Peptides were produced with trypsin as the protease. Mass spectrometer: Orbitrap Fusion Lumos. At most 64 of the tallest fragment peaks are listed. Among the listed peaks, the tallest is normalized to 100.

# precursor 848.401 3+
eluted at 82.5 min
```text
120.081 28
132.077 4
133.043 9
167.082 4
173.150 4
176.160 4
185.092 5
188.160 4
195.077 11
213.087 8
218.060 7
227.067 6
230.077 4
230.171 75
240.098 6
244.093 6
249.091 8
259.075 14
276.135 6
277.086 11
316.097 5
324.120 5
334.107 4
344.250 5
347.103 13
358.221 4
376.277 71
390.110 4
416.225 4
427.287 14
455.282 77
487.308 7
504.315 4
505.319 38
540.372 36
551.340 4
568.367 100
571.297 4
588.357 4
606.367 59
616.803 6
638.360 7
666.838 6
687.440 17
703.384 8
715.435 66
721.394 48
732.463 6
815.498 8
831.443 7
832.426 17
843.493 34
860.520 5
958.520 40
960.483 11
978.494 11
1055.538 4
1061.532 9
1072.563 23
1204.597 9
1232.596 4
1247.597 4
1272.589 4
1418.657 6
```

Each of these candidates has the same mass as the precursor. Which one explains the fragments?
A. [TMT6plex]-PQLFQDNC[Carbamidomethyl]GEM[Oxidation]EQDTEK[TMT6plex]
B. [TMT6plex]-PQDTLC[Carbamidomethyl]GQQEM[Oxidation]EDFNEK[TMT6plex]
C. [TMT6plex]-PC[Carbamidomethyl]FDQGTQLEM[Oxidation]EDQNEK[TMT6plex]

Answer: A ([TMT6plex]-PQLFQDNC[Carbamidomethyl]GEM[Oxidation]EQDTEK[TMT6plex]).

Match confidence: 99%
Fragment annotation:
376.277,y1
505.319,y2
606.367,y3
721.394,y4
978.494,y6
455.282,b2
568.367,b3
715.435,b4
843.493,b5
958.520,b6
1072.563,b7
1232.596,b8
1418.657,b10
487.308,y2-18
588.357,y3-18
703.384,y4-18
831.443,y5-18
832.426,y5-17
416.225,y5-18(2+)
960.483,y6-18
1061.532,y7-64
1247.597,y9-64
551.340,b3-17
1055.538,b7-17
1272.589,b9-17
427.287,a2
540.372,a3
687.440,a4
815.498,a5
1204.597,a8
218.060,int(C[Carbamidomethyl]G)
230.077,int(DN)
244.093,int(QD)
249.091,int(EM[Oxidation]-28)
259.075,int(EM[Oxidation]-18)
276.135,int(FQ)
277.086,int(EM[Oxidation])
316.097,int(GEM[Oxidation]-18)
334.107,int(GEM[Oxidation])
347.103,int(C[Carbamidomethyl]GE)
390.110,int(DNC[Carbamidomethyl])
120.081,Imm-F
133.043,Imm-C(cam)
230.171,cleaved tag